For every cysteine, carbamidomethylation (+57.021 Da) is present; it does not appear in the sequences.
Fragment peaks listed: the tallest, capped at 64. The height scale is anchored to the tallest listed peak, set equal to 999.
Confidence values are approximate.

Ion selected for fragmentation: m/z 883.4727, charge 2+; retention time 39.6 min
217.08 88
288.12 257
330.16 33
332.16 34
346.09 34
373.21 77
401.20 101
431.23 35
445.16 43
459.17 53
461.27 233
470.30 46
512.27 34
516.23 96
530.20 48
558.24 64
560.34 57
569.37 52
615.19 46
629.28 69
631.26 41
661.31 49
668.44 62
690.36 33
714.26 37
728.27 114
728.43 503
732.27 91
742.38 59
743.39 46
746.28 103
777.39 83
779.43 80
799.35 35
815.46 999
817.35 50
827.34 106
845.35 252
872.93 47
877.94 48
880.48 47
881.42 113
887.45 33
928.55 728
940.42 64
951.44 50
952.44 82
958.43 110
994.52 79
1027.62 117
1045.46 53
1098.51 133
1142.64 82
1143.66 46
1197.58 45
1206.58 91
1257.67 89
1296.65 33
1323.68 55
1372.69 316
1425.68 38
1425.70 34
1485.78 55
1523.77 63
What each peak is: 951.44 y9, 1098.51 y10, 1197.58 y11, 1296.65 y12, 1425.70 y13, 470.30 b4, 569.37 b5, 668.44 b6
Peptide call: LKVEVVFPVSSDSMTK
ID confidence: 90%
Modified residues: none
Molecular formula: C79H132N18O25S
Share of listed intensity explained: 7%
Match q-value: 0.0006
Neutral mass: 1764.931 Da
Residues whose order the peaks leave open: L1-V3, P8-K16

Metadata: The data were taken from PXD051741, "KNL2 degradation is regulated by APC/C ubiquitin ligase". Derived from Arabidopsis thaliana. Sample details: extract: IgG bead affinity purification, in-gel tryptic digest. The digestion used trypsin. The mass spectrometer used for acquisition was maXis.